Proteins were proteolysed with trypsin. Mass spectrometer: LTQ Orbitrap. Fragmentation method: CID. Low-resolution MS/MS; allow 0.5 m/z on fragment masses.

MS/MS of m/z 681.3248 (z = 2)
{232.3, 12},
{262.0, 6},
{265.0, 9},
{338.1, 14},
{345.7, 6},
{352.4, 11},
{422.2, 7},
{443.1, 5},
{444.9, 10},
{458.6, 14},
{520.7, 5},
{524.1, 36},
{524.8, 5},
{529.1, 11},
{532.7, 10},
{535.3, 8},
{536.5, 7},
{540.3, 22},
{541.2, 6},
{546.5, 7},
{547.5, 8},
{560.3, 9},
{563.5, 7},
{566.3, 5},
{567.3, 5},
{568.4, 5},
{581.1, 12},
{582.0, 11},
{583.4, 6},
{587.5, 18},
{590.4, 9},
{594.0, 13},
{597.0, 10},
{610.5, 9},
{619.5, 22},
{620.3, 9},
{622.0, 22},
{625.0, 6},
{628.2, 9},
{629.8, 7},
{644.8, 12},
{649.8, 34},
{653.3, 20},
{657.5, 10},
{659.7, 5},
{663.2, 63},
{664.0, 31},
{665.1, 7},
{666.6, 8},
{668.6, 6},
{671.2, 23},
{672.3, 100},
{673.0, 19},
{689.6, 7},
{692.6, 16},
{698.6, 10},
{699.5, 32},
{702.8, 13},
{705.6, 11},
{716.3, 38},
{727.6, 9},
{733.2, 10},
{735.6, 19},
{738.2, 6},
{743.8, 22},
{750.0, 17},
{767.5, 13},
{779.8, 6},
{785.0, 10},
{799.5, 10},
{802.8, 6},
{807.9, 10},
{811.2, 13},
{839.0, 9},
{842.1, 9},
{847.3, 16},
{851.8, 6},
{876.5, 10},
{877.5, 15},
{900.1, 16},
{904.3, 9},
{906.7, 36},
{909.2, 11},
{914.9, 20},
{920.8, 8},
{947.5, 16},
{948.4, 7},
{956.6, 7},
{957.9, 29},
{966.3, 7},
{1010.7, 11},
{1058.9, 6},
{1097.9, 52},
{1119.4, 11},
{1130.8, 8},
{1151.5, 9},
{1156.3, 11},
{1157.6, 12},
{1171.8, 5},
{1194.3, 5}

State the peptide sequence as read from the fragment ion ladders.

The neutral mass is 1360.635 Da for the 2+ precursor at m/z 681.3248.

For the y series, read from the C-terminus and start from water plus a proton (19.018):
y2 232.3: +213.3 = tentatively G + R, or N + V, order unknown
y? 587.5: +355.2 = a gap that this step does not resolve
y? 716.3: +128.8 = E
y? 847.3: +131.0 = M
y? 1010.7: +163.4 = Y
y? 1097.9: +87.2 = S
What is left from the last y ion to MH+: 263.7 = tentatively T + Y, order unknown

b ladder, starting at 1.007 for a proton, read from the N-terminus:
b2 265.0: +264.0 = tentatively T + Y, order unknown
b? 904.3: +639.3 = a gap that this step does not resolve

Between the cleavages of b 904.3 and y 587.5, by the precursor mass: 129.2 = E
Between the cleavages of b 904.3 and y 232.3, by the precursor mass: 226.0 = tentatively E + P, or L/I + L/I, order unknown

These steps get as far as [264.0 Da]SYMEE[226.0 Da][213.3 Da], leaving the gaps open.

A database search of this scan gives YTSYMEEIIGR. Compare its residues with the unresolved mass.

264.0 Da is YT, whose residues add up to 264.111.
226.0 Da is II, whose residues add up to 226.168.
213.3 Da is GR, whose residues add up to 213.123.
Calculated mass 1360.633 Da; observed 1360.635 Da.

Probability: 0.99
Labelled peaks: y2 at 232.3, b2 at 265.0, y5 at 587.5, b5-H2O at 628.2, p-H2O^2+ at 672.3, y6 at 716.3, y7 at 847.3, b7 at 904.3, y8 at 1010.7, y9 at 1097.9